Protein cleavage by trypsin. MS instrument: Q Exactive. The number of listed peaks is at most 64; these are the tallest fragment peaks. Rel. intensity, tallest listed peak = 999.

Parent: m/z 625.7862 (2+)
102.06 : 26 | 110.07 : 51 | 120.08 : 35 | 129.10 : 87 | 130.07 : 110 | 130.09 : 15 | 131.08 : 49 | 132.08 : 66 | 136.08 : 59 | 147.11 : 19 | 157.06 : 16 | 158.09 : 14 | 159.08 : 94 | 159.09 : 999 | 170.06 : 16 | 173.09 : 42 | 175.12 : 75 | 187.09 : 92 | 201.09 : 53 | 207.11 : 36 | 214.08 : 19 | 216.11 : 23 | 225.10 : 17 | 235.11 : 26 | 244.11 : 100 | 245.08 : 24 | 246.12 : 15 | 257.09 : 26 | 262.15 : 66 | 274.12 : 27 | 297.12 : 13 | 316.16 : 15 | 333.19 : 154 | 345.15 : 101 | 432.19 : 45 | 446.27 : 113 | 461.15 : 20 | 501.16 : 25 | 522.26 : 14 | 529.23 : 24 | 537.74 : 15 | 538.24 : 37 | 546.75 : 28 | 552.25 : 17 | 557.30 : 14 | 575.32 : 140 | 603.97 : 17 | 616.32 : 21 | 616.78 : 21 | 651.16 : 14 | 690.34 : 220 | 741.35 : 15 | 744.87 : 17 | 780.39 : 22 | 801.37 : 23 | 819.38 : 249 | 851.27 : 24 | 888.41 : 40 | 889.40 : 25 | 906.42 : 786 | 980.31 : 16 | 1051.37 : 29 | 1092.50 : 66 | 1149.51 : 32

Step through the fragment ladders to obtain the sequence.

Neutral precursor mass: 1249.558 Da, from m/z 625.7862 at charge 2+.

Here is the y series, read from the C-terminus and starting from water plus a proton (19.018):
y1 175.12: +156.10 = R
y2 262.15: +87.03 = S
y3 333.19: +71.04 = A
y4 446.27: +113.08 = L/I
y5 575.32: +129.05 = E
y6 690.34: +115.02 = D
y7 819.38: +129.04 = E
y8 906.42: +87.04 = S
y9 1092.50: +186.08 = W
y10 1149.51: +57.01 = G
Remaining mass between the last y ion and MH+: 101.06 = T

For the b series, read from the N-terminus and start from a proton (1.007):
b2 159.08: +158.07 = a gap that may be A + S, or G + T (this step gives no order)
b3 345.15: +186.07 = W
b4 432.19: +87.04 = S

The matching sequence is TGWSEDEIASR, which has a calculated mass of 1249.557 Da. The steps do not tell L from I, so the letters chosen there are not shown by the ladders.

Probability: 99%
Assigned peaks:
imm. E 102.06
a2 131.08
y1-NH3 158.09
b2 159.08
imm. W 159.09
y1 175.12
internal GW-CO 216.11
internal GW 244.11
internal ED 245.08
internal WS-CO 246.12
y2 262.15
internal WS 274.12
y3-NH3 316.16
y3 333.19
b3 345.15
b4 432.19
y4 446.27
internal SEDE 461.15
y9-H2O++ 537.74
y9-NH3++ 538.24
y9++ 546.75
y5-H2O 557.30
y5 575.32
precursor-H2O++ 616.78
y6 690.34
y7-H2O 801.37
y7 819.38
y8-H2O 888.41
y8-NH3 889.40
y8 906.42
y9 1092.50
y10 1149.51